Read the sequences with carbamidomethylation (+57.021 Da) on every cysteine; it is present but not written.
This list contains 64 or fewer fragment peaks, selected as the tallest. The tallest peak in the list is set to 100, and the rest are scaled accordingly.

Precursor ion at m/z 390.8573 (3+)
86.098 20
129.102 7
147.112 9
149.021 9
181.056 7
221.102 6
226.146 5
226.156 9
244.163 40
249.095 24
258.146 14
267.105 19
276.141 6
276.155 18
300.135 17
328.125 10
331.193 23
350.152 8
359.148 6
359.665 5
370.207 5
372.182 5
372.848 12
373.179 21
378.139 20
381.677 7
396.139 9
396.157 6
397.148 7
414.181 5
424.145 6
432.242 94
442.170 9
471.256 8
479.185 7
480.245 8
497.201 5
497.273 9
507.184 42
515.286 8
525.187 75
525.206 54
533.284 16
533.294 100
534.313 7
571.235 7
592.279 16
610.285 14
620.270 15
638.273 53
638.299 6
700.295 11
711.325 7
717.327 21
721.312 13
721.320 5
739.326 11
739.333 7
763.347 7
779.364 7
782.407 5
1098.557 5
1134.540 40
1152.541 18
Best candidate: EHEEITTSPK
Confidence: high, 99%
Formula: C49H79N13O20
Monoisotopic mass: 1169.5564 Da
Error: -5.4 ppm
Cleavages seen: 8 of 9
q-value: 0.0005
Observed mass: 1169.550 Da
Fragment annotation: 533.29 is y5+, 432.24 is y4+, 525.19 is b4+, 638.27 is b5+, 507.18 is b4-H2O+, 244.16 is y2+, 249.10 is b2-H2O+, 331.19 is y3+, 86.10 is L/I immonium, 378.14 is b3-H2O+, 267.11 is b2+, 620.27 is b5-H2O+, 258.15 is y5-H2O++, 721.31 is b6-H2O+, 739.33 is b6+, 226.16 is y2-H2O+, 147.11 is y1+, 515.29 is y5-H2O+, 711.33 is a6+, 129.10 is y1-H2O+, 396.16 is b3+

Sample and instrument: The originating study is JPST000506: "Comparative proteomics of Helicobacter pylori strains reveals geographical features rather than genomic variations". Conditions of this sample: organism: Helicobacter pylori. The peptides come from proteins digested with trypsin.